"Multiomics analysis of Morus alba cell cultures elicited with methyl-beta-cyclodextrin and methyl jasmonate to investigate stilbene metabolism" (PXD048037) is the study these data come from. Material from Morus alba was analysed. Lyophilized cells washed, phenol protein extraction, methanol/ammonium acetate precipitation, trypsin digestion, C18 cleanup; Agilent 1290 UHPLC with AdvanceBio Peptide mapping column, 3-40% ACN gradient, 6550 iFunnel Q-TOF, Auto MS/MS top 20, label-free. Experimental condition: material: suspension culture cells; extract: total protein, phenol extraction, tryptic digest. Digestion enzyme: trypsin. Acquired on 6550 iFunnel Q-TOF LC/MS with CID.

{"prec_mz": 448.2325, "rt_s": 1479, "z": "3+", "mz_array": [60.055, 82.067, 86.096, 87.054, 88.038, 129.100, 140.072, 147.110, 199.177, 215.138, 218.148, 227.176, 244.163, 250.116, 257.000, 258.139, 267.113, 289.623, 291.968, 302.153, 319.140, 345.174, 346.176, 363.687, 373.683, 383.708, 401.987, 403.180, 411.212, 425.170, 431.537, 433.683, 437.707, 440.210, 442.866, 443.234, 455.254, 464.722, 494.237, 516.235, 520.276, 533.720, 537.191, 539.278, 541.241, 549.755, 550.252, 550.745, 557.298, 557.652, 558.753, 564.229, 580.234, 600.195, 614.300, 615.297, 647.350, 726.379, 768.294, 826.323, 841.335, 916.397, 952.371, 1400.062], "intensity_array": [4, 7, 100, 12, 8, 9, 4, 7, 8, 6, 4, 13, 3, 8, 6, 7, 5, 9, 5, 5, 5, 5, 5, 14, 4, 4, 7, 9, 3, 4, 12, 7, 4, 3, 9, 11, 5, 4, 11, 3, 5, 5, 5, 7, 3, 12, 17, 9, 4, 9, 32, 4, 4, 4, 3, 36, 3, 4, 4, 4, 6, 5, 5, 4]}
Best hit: ILEGQQHNFEK
Probability: 0.85
Next best: n/a
PTMs: none; Calculated mass: 1341.6677 Da; Matched intensity: 44%; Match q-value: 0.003; Source protein: U5 small nuclear ribonucleoprotein 40 kDa protein (L484_000197, W9SFC3); Position in protein: 265-275; Observed mass: 1341.676 Da; Order not shown by the fragments: G4-K11
Interpreted peaks: 86.096 -> L/I immonium; 87.054 -> N immonium; 199.177 -> a2; 227.176 -> b2; 494.237 -> y8²⁺; 549.755 -> y9-H2O²⁺; 550.252 -> y9-NH3²⁺; 558.753 -> y9²⁺; 615.297 -> y10²⁺